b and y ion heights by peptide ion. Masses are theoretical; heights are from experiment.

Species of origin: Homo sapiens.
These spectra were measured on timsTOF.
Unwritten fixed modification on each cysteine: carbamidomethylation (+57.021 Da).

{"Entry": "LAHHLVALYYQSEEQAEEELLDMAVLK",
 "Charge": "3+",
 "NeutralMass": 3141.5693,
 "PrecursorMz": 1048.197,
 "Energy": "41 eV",
 "mz": [744.884, 891.944, 509.795, 1056.505, 1121.027, 680.855, 260.197, 561.343, 809.406, 671.399, 698.872, 855.520, 430.302, 1357.144, 1309.705, 359.265, 742.436, 572.330, 655.356, 763.394, 1018.583, 991.984, 1392.663, 676.370, 1160.623, 1236.596, 1031.581, 789.454, 1396.737, 927.463, 827.915, 591.327, 1177.569, 1289.666, 902.538, 1234.111],
 "relInt": [100, 90, 83, 77, 71, 71, 69, 57, 56, 54, 53, 51, 49, 47, 46, 44, 44, 40, 39, 37, 35, 34, 34, 32, 32, 32, 31, 29, 29, 28, 27, 26, 19, 19, 16, 6],
 "label": ["y13^2+", "b15^2+", "b9^2+", "b18^2+", "b19^2+", "y12^2+", "y2", "y5", "y14^2+", "b6", "b12^2+", "b8", "y4", "b23^2+", "b11", "y3", "b7", "b5", "b11^2+", "b13^2+", "b9", "b17^2+", "b24^2+", "y6", "y10", "y21^2+", "y9", "y7", "b12", "b16^2+", "b14^2+", "b10^2+", "b20^2+", "y11", "y8", "b21^2+"]}

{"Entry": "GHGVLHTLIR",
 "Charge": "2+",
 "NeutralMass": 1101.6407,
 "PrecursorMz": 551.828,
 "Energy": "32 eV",
 "mz": [351.178, 752.478, 639.394, 908.568, 252.109, 851.546, 928.536, 601.320, 815.452, 464.262, 502.335],
 "relInt": [100, 100, 96, 95, 70, 53, 52, 50, 34, 22, 20],
 "label": ["b4", "y6", "y5", "y8", "b3", "y7", "b9", "b6", "b8", "b5", "y4"]}

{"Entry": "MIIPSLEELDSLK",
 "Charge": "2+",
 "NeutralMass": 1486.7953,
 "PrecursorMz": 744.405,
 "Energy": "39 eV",
 "mz": [347.229, 1130.594, 704.383, 655.385, 833.425, 358.216, 1243.678, 245.132, 575.340, 260.197, 462.256, 1033.541, 1228.613, 946.509],
 "relInt": [100, 83, 57, 52, 52, 50, 42, 39, 38, 35, 35, 31, 29, 11],
 "label": ["y3", "y10", "y6", "b6", "y7", "b3", "y11", "b2", "y5", "y2", "y4", "y9", "b11", "y8"]}

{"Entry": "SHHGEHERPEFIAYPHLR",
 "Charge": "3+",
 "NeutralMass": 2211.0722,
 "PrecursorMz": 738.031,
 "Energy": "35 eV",
 "mz": [994.498, 925.968, 362.157, 672.297, 485.716, 225.098, 1016.568, 685.280, 869.499, 845.890, 685.378, 832.936, 508.787, 756.415],
 "relInt": [100, 87, 86, 76, 72, 69, 58, 56, 48, 42, 41, 36, 20, 14],
 "label": ["y16^2+", "y15^2+", "b3", "b11^2+", "b8^2+", "b2", "y8", "b6", "y7", "b14^2+", "y5", "y13^2+", "y8^2+", "y6"]}

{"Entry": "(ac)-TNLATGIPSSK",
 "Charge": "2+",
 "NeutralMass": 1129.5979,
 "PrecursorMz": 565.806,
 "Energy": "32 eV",
 "mz": [760.420, 689.383, 371.193, 531.314, 258.108, 600.299, 897.468, 442.230, 543.277, 588.335, 984.500],
 "relInt": [100, 74, 59, 39, 27, 15, 11, 10, 10, 9, 8],
 "label": ["y8", "y7", "b3", "y5", "b2", "b6", "b9", "b4", "b5", "y6", "b10"]}

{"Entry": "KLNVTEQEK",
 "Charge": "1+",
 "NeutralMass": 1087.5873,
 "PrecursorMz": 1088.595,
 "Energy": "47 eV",
 "mz": [634.304, 685.388, 733.373, 942.489, 847.416],
 "relInt": [100, 80, 42, 33, 21],
 "label": ["y5", "b6", "y6", "b8", "y7"]}

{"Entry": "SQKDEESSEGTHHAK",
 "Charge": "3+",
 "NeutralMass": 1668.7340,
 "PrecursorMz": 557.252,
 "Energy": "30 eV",
 "mz": [866.411, 446.188, 492.268, 717.305, 650.337, 663.781, 355.209, 779.379, 953.444, 1315.540, 727.829],
 "relInt": [100, 99, 95, 83, 77, 77, 59, 44, 34, 34, 24],
 "label": ["y8", "b8^2+", "y4", "b6", "y6", "y12^2+", "y3", "y7", "y9", "b12", "y13^2+"]}

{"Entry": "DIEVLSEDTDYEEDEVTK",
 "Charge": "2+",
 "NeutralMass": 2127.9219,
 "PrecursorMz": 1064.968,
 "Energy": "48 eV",
 "mz": [457.229, 358.161, 347.229, 901.415, 849.384, 657.345, 720.341, 570.313, 1117.490, 1343.548, 1559.623, 1127.474, 1228.522, 1012.447, 476.271],
 "relInt": [100, 75, 58, 52, 47, 45, 45, 38, 32, 29, 26, 23, 18, 17, 8],
 "label": ["b4", "b3", "y3", "b8", "y7", "b6", "y6", "b5", "b10", "y11", "y13", "y9", "y10", "y8", "y4"]}

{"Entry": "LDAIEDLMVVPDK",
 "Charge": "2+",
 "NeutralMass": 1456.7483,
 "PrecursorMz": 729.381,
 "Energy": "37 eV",
 "mz": [458.261, 300.155, 1045.523, 557.329, 359.193, 801.454, 542.282, 1158.608, 413.239, 770.393, 688.370, 901.434, 1196.623, 229.118, 916.481, 657.309, 1229.645, 1000.502],
 "relInt": [100, 96, 93, 80, 74, 70, 65, 56, 51, 41, 41, 41, 36, 34, 33, 27, 20, 18],
 "label": ["y4", "b3", "y9", "y5", "y3", "y7", "b5", "y10", "b4", "b7", "y6", "b8", "b11", "b2", "y8", "b6", "y11", "b9"]}

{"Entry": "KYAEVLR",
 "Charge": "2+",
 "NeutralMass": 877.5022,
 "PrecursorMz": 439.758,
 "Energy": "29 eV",
 "mz": [750.414, 587.351, 591.314, 387.271, 516.314, 292.166, 492.245, 704.398],
 "relInt": [100, 90, 28, 12, 11, 9, 9, 7],
 "label": ["y6", "y5", "b5", "y3", "y4", "b2", "b4", "b6"]}

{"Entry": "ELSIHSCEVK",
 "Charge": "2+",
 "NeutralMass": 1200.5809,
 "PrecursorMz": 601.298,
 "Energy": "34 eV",
 "mz": [622.286, 759.345, 827.372, 330.166, 580.309, 243.134, 872.429, 956.414, 959.461, 535.254, 1055.483, 667.341, 1072.546],
 "relInt": [100, 95, 79, 65, 55, 53, 46, 45, 43, 42, 37, 34, 26],
 "label": ["y5", "y6", "b7", "b3", "b5", "b2", "y7", "b8", "y8", "y4", "b9", "b6", "y9"]}

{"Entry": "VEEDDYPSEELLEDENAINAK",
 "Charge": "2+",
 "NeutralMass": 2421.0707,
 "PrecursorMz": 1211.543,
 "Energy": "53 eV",
 "mz": [473.188, 445.277, 358.161, 1003.469, 848.331, 874.427, 1116.553, 630.357, 1229.637, 516.314, 751.278, 332.193, 588.215, 935.363, 1064.406, 1487.722],
 "relInt": [100, 69, 64, 62, 43, 42, 40, 37, 37, 35, 28, 27, 24, 21, 17, 12],
 "label": ["b4", "y4", "b3", "y9", "b7", "y8", "y10", "y6", "y11", "y5", "b6", "y3", "b5", "b8", "b9", "y13"]}